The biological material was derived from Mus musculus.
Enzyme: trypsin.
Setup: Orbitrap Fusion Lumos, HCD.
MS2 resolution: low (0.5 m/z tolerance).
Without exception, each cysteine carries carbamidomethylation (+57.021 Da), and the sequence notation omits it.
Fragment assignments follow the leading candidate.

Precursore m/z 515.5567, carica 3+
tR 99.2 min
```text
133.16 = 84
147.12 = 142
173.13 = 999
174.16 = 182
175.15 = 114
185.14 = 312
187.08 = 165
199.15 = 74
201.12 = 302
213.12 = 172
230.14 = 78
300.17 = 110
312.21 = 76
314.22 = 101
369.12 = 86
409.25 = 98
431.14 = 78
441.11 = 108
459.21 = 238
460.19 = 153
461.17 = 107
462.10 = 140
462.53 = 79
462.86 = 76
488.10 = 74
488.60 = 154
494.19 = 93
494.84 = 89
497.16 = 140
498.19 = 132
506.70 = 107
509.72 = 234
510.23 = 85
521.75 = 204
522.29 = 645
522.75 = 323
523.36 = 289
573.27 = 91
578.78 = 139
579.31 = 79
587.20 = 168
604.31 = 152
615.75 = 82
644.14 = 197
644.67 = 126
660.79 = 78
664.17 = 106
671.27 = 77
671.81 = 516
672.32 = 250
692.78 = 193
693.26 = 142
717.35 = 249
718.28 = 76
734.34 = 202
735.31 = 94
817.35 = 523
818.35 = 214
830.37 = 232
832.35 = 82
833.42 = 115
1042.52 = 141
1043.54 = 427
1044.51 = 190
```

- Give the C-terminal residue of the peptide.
  Arginine [R].

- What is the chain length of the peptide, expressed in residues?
  Peptide length = 11 residues.

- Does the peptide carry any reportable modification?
  Yes. On the peptide: oxidation on M6.

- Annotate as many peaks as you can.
  a1: 133.16
y2: 312.21
y6²⁺ or y3-H2O: 441.11
y3: 459.21
y10³⁺: 462.53
p-H2O³⁺: 509.72
y7²⁺: 522.75
y4: 587.20
y8²⁺: 615.75
y9²⁺: 644.14
b5: 664.17
y10²⁺: 692.78
y5: 734.34
y5 iso1: 735.31

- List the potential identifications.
  CPGWYM[+15.9949]FQFHR, confident